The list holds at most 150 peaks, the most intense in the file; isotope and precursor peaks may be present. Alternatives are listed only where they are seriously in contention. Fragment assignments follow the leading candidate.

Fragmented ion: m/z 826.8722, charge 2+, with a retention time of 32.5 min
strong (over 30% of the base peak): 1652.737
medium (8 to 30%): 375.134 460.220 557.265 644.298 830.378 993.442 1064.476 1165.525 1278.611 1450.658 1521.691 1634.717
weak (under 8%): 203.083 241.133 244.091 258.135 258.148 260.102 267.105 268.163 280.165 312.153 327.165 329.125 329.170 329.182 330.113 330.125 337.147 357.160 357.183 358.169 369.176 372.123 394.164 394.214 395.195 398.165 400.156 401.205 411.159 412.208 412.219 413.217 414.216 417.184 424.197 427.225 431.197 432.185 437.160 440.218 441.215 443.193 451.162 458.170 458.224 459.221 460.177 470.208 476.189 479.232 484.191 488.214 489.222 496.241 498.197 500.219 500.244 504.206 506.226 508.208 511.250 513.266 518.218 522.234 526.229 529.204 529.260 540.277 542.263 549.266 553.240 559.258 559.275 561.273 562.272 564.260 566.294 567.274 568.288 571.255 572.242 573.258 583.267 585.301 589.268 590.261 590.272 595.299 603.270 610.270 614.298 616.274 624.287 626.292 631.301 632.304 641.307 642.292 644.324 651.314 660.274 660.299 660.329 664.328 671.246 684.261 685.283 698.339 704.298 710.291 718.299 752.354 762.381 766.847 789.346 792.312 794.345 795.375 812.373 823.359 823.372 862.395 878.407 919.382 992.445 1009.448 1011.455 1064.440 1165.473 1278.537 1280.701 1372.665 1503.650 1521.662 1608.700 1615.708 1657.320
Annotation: 203.083 [b2]; 244.091 [internal-AGD]; 258.148 [y2-H2O]; 260.102 [b3]; 375.134 [b4]; 401.205 [internal-DLTA]; 411.159 [internal-GSHE]; 413.217 [y3]; 460.220 [a5]; 470.208 [b5-H2O]; 488.214 [b5]; 489.222 [b5 isotope]; 500.244 [y4]; 522.234 [internal-TAYW]; 557.265 [y5]; 561.273 [a6]; 562.272 [a6 isotope]; 571.255 [b6-H2O]; 583.267 [y10++]; 589.268 [b6]; 590.272 [b6 isotope]; 626.292 [y6-H2O]; 631.301 [y11-NH3++]; 632.304 [a7]; 642.292 [b7-H2O]; 644.298 [y6]; 660.299 [b7]; 752.354 [y14-H2O++]; 795.375 [a8]; 812.373 [y7-H2O]; 823.372 [b8]; 830.378 [y7]; 993.442 [y8]; 1009.448 [b9]; 1064.476 [y9]; 1165.525 [y10]; 1278.611 [y11]; 1450.658 [y13]; 1521.691 [y14]; 1652.737 [p]
Assignment: MAGDLTAYWSGSHEK
Match confidence: 99%
Other candidates: none
Modifications: none
Precursor error: -0.1 ppm
Matched intensity: 68%
Species: Caulobacter vibrioides
Measured neutral mass: 1651.730 Da
Peptide ends: one end was not made by the enzyme
Order not shown by the fragments: H13-K15

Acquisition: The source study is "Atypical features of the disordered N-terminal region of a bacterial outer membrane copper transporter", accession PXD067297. Biological source: Caulobacter vibrioides NA1000. The sample: strain: NA1000; medium: PYE. The peptides come from proteins digested with trypsin. Instrument: timsTOF Pro.